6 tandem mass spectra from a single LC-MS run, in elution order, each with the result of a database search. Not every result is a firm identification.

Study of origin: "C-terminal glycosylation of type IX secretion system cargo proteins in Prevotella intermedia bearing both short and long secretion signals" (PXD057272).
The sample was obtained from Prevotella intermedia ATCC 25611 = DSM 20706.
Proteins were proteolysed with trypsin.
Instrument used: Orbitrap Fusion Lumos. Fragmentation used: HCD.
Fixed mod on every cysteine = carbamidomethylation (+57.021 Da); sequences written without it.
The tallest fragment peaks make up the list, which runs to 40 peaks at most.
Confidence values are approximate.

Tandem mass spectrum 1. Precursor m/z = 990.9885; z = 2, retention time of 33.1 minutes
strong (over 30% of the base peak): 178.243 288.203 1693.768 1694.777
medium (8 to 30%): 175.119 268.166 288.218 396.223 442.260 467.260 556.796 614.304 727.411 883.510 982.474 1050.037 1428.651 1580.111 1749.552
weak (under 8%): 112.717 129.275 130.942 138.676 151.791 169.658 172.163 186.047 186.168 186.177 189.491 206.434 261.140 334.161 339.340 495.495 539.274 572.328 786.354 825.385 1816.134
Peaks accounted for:
175.119: y1 +R
288.203: y2 +I
727.411: y6
883.510: y7 +R
556.796: y9^2 +ND
614.304: y10^2 +D
268.166: b2 +(+26)-IQ
396.223: b3 +Q
467.260: b4 +A
1693.768: b15
982.474: precursor-NH3^2
1694.777: b15 M+1
Top candidate: (+26)-IQQAATDDNDRPINDIR
ID confidence: fairly high
Runners-up: none close

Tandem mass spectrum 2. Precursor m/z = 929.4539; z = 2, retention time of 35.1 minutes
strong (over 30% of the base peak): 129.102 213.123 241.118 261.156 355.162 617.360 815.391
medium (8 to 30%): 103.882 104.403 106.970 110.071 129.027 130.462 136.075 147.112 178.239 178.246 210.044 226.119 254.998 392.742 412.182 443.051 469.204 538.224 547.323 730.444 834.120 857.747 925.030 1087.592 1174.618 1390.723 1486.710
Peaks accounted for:
147.112: y1 +K
261.156: y2 +N
617.360: y6
730.444: y7 +I
1087.592: y10 +GYH
1174.618: y11 +S
241.118: b2 +(+26)-DV
355.162: b3 +N
412.182: b4 +G
469.204: b5 +G
129.102: y1-H2O
538.224: b6-H2O
213.123: a2
110.071: Imm-H
136.075: Imm-Y
Top candidate: (+26)-DVNGGSGASGYHIATALNK
ID confidence: fairly high
Runners-up: none close

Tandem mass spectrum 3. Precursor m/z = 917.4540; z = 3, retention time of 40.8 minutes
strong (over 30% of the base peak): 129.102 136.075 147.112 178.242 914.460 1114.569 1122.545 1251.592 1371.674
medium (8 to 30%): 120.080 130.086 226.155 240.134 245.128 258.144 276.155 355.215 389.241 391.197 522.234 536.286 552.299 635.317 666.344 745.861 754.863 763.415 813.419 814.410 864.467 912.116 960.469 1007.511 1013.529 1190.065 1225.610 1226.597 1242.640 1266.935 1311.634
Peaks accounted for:
147.112: y1 +K
276.155: y2 +E
389.241: y3 +L
552.299: y4 +Y
666.344: y5 +N
813.419: y6 +F
914.460: y7 +T
1013.529: y8 +V
1114.569: y9 +T
1242.640: y10 +Q
1371.674: y11 +E
1311.634: y21^2
226.155: b2 +KP
536.286: b4 +FY
763.415: b6 +NI
864.467: b7 +T
1007.511: b8 +E(me)
1122.545: b9 +D
1251.592: b10 +E
754.863: b12^2 +KE
129.102: y1-H2O
130.086: y1-NH3
258.144: y2-H2O
1225.610: y10-NH3
355.215: b3-H2O
745.861: b12-H2O^2
960.469: b16-H2O^2
245.128: int(PF)
391.197: int(YNI)
522.234: int(PFYN)
635.317: int(PFYNI)
120.080: Imm-F
136.075: Imm-Y
Top candidate: KPFYNITE(me)DEKEQTVTFNYLEK
ID confidence: medium
Runners-up: KPFYNITED(me)EKEQTVTFNYLEK (very low)

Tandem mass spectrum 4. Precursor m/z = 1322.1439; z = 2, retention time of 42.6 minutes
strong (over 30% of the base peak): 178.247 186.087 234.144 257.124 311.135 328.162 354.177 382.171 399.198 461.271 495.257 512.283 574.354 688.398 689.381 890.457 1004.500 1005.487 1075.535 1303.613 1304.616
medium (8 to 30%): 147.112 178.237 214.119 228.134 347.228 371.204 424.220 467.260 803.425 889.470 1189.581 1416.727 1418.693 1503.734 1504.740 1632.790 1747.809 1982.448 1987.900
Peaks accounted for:
147.112: y1 +K
234.144: y2 +S
347.228: y3 +I
461.271: y4 +N
574.354: y5 +I
689.381: y6 +N(deam)
803.425: y7 +N
890.457: y8 +S
1004.500: y9 +N
1075.535: y10 +A
1189.581: y11 +N
1303.613: y12 +N
1503.734: y14 +SL
186.087: b2 +AN
257.124: b3 +A
328.162: b4 +A
399.198: b5 +A
512.283: b6 +L
311.135: b4-NH3
382.171: b5-NH3
495.257: b6-NH3
371.204: a5
214.119: int(AAA)
228.134: int(LN)
1304.616: y12 M+1
1504.740: y14 M+1
Top candidate: ANAAALQGSLDQSLNNANSNN(deam)INISK
ID confidence: medium
Runners-up: ANAAALQGSLDQSLNNANSN(deam)NINISK (very low)

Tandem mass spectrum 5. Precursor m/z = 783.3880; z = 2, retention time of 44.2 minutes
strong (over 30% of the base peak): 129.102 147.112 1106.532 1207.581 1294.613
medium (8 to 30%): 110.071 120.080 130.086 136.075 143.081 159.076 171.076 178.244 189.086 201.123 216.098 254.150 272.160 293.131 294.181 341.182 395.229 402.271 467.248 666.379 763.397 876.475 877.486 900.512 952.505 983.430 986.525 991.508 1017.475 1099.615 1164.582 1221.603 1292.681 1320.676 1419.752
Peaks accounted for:
147.112: y1 +K
294.181: y2 +F
395.229: y3 +T
666.379: y6 +GTL
763.397: y7 +D(-h2o)
876.475: y8 +I
991.508: y9 +D
1106.532: y10 +D
1207.581: y11 +T
1294.613: y12 +S
159.076: b2 +TG
272.160: b3 +I
129.102: y1-H2O
130.086: y1-NH3
254.150: b3-H2O
341.182: b4-H2O
171.076: int(ST-H2O)
189.086: int(ST)
201.123: int(IS)
120.080: Imm-F
Top candidate: TGISTDDID(-h2o)GTLTFK
ID confidence: fairly high
Runners-up: none close

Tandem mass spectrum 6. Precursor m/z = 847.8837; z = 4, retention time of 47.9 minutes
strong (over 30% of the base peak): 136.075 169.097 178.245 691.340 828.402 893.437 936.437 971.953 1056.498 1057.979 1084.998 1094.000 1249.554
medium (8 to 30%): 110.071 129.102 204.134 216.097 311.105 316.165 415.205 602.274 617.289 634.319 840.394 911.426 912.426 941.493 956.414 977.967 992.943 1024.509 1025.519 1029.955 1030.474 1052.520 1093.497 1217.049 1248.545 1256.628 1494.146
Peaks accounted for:
204.134: y2 +GK
634.319: y6
691.340: y7 +G
828.402: y8 +H
941.493: y9 +L
1256.628: y12 +SDI
936.437: y17^2
971.953: y18^2 +A
1057.979: y20^2 +GD
1093.497: y21^2 +A
1248.545: y23^2 +YM(ox)
169.097: b2 +AP
617.289: b6
893.437: b8 +YL
1056.498: b9 +Y
129.102: y1-H2O
311.105: int(YM(ox))
316.165: int(PAF)
110.071: Imm-H
136.075: Imm-Y
Top candidate: APAFTEYLYM(ox)AGDANSW(kyn)SHSDILHGPAFDGK
ID confidence: very low
Runners-up: none close